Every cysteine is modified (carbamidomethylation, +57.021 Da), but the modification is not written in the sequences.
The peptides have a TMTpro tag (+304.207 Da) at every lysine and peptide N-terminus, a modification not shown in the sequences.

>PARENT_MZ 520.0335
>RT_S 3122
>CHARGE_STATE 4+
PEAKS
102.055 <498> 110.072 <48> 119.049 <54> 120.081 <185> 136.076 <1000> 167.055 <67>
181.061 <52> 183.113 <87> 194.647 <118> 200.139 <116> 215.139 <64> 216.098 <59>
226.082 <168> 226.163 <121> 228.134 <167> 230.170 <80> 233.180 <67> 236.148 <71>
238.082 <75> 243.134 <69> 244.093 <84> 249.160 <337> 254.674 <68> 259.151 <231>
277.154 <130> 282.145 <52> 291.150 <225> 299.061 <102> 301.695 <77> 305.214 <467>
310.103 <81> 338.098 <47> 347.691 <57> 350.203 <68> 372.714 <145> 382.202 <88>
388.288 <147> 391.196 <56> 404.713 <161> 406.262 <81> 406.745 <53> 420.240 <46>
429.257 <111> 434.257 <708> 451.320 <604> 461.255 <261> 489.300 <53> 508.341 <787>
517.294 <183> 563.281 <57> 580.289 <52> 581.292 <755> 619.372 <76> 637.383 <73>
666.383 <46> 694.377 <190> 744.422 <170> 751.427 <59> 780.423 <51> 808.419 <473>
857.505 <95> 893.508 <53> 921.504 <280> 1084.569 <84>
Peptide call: EM[Oxidation]LNLYIENEGK - 99%
PTMs: oxidation on M2; Chemical formula: C79[13C]14H151N17[15N]4O29S; Error: -0.5 ppm; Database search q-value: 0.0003; Taxon: Homo sapiens; Measured neutral mass: 2076.105 Da
Identified fragments: 102.055 = immonium E; 136.076 = immonium Y; 200.139 = int(LN-28); 215.139 = int(IE-28); 216.098 = int(EN-28); 226.082 = int(EN-18); 226.163 = y1(2+); 228.134 = int(LN); 243.134 = int(IE); 244.093 = int(EN); 249.160 = int(LY-28); 254.674 = y2(2+); 277.154 = int(LY); 305.214 = tag ion; 391.196 = int(NLY); 406.262 = a1; 434.257 = b1; 451.320 = y1; 508.341 = y2; 517.294 = b2-64; 563.281 = b2-18; 581.292 = b2; 619.372 = y3-18; 637.383 = y3; 666.383 = a3; 694.377 = b3; 744.422 = b4-64; 751.427 = y4; 780.423 = a4; 808.419 = b4; 857.505 = b5-64; 893.508 = a5; 921.504 = b5; 1084.569 = b6

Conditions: The sample was obtained from Homo sapiens. Recorded for this sample: strain: HEK293; material: cells; fraction: 8. Digestion protease: trypsin. Fragmentation: HCD; instrument: Q Exactive.